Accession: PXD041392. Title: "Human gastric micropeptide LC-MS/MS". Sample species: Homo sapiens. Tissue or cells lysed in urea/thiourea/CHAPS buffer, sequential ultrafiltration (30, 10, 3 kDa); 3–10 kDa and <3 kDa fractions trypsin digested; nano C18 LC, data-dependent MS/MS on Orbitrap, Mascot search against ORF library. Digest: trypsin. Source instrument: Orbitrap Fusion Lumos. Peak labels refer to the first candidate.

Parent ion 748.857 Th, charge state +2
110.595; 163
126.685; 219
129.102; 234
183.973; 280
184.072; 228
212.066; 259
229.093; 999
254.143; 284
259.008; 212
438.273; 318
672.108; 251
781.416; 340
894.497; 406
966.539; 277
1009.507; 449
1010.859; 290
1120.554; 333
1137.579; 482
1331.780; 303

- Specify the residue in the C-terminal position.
  Residue: lysine (K).

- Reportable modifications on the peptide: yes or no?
  No modifications to list.

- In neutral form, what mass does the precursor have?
  The neutral mass is 1495.699 Da, from (m/z − 1.00728) × 2.

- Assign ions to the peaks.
  438.273: y3 +YKK
781.416: y6 +VED
894.497: y7 +L
1009.507: y8 +D
1137.579: y9 +Q
229.093: b2 +NN
129.102: y1-H2O
1120.554: y9-NH3
212.066: b2-NH3

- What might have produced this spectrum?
  NNMQDLVEDYKK, 0.99